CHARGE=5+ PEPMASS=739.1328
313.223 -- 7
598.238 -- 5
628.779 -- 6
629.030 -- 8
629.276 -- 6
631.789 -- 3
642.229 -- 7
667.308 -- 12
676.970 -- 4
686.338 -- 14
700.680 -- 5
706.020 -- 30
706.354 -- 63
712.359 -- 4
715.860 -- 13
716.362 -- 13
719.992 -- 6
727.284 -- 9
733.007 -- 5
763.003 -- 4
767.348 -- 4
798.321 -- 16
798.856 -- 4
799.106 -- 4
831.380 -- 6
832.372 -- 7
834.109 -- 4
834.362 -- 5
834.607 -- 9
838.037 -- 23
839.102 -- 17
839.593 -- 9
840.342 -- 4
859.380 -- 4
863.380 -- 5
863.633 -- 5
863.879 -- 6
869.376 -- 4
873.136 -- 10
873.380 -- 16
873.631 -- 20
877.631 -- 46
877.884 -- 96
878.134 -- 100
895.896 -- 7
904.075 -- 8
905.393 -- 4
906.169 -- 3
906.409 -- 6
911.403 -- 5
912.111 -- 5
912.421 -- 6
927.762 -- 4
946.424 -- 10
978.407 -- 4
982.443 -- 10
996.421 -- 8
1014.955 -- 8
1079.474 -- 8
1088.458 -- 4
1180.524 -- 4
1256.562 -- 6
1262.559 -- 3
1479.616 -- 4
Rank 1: ALGVC[Carbamidomethyl]SGHEAPTPEEGAHTEQAEAPC[Carbamidomethyl]RGQAC[Carbamidomethyl]SAQK
Assignment confidence: 0.90
Chemical formula: C148H235N49O56S3
Monoisotopic mass: 3690.6209 Da
Mass error: +1.8 ppm
Intensity explained: 16%
Bond coverage: 10 of 34
Protein: Zinc finger protein 467 (ZNF467, Q7Z7K2)
Position in protein: 45-79
Organism: Homo sapiens
Neutral mass: 3690.628 Da
Order not shown by the fragments: A1-E9, P11-T12, P13-A17, A22-E23, P25-K35
Identified fragments:
313.223 -- 7 n/a
598.238 -- 5 n/a
628.779 -- 6 n/a
629.030 -- 8 n/a
629.276 -- 6 n/a
631.789 -- 3 y11++
642.229 -- 7 n/a
667.308 -- 12 y12++
676.970 -- 4 y18+++
686.338 -- 14 n/a
700.680 -- 5 n/a
706.020 -- 30 n/a
706.354 -- 63 n/a
712.359 -- 4 n/a
715.860 -- 13 n/a
716.362 -- 13 n/a
719.992 -- 6 n/a
727.284 -- 9 n/a
733.007 -- 5 n/a
763.003 -- 4 n/a
767.348 -- 4 y14++
798.321 -- 16 n/a
798.856 -- 4 n/a
799.106 -- 4 n/a
831.380 -- 6 y15++
832.372 -- 7 b17++
834.109 -- 4 n/a
834.362 -- 5 n/a
834.607 -- 9 n/a
838.037 -- 23 y23+++
839.102 -- 17 n/a
839.593 -- 9 n/a
840.342 -- 4 n/a
859.380 -- 4 n/a
863.380 -- 5 n/a
863.633 -- 5 n/a
863.879 -- 6 n/a
869.376 -- 4 n/a
873.136 -- 10 n/a
873.380 -- 16 n/a
873.631 -- 20 n/a
877.631 -- 46 n/a
877.884 -- 96 n/a
878.134 -- 100 n/a
895.896 -- 7 y16++
904.075 -- 8 y25+++
905.393 -- 4 n/a
906.169 -- 3 n/a
906.409 -- 6 n/a
911.403 -- 5 b9
912.111 -- 5 n/a
912.421 -- 6 n/a
927.762 -- 4 y26+++
946.424 -- 10 y17++
978.407 -- 4 n/a
982.443 -- 10 b10
996.421 -- 8 n/a
1014.955 -- 8 y18++
1079.474 -- 8 n/a
1088.458 -- 4 n/a
1180.524 -- 4 b12
1256.562 -- 6 y23++
1262.559 -- 3 y11
1479.616 -- 4 n/a

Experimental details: The biological source of the sample is Homo sapiens. Sample conditions: strain: U2OS; treatment: hydroxyurea; time: 2 h; extract: His10-SUMO-2 conjugate purification (denaturing). The enzyme used for digestion was trypsin. The peptide ions were fragmented by HCD.